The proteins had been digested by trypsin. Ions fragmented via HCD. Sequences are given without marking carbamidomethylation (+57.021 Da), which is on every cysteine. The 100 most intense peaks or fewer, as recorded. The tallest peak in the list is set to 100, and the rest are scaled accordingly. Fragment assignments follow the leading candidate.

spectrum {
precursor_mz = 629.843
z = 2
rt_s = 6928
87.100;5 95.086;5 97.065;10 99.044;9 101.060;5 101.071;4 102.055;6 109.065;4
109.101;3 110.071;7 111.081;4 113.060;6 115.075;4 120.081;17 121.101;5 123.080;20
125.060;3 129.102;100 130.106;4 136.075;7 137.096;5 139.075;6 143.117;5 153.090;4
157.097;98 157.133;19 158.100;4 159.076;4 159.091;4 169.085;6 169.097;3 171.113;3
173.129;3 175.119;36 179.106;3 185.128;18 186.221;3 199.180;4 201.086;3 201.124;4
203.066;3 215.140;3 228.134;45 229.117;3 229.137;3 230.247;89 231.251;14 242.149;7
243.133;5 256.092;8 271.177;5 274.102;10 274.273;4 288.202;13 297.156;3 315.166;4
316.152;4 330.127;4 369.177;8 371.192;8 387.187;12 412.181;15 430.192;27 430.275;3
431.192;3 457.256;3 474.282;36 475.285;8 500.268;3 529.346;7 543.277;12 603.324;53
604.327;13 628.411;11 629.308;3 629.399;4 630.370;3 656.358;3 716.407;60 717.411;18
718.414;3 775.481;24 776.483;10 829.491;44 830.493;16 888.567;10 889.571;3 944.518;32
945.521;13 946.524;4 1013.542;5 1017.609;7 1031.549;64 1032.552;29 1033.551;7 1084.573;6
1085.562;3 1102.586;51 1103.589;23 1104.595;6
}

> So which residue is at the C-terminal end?
That is arginine (R).

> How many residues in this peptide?
10 residues in total.

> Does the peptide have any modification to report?
Yes. To report: carbamylation on the N-terminus.

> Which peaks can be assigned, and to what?
175.119  y(1)
288.202  y(2)
474.282  y(3)
603.324  y(4)
716.407  y(5)
829.491  y(6)
944.518  y(7)
1031.549  y(8)
1102.586  y(9)
157.097  b(1)
228.134  b(2)
315.166  b(3)
430.192  b(4)
543.277  b(5)
656.358  b(6)
1084.573  b(9)
271.177  y(2)-NH3
457.256  y(3)-NH3
1013.542  y(8)-H2O
1085.562  y(9)-NH3
297.156  b(3)-H2O
412.181  b(4)-H2O
129.102  a(1)
159.076  int. AS
201.124  int. DL-CO
203.066  int. SD
215.140  int. LE-CO
229.117  int. DL
243.133  int. LE
256.092  int. ASD-H2O
274.102  int. ASD
316.152  int. SDL
387.187  int. ASDL
102.055  Imm-E
159.091  Imm-W
130.106  a(1) M+1
158.100  b(1) M+1
229.137  b(2) M+1
431.192  b(4) M+1
475.285  y(3) M+1
604.327  y(4) M+1
717.411  y(5) M+1
718.414  y(5) M+2
830.493  y(6) M+1
945.521  y(7) M+1
946.524  y(7) M+2
1032.552  y(8) M+1
1033.551  y(8) M+2
1103.589  y(9) M+1
1104.595  y(9) M+2

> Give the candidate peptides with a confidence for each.
[+43.0058]-LASDLLEWIR (99%)

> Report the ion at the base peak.
m/z: 129.102 | Ion: a(1) | Description: the first residue (L), charge 1+, minus CO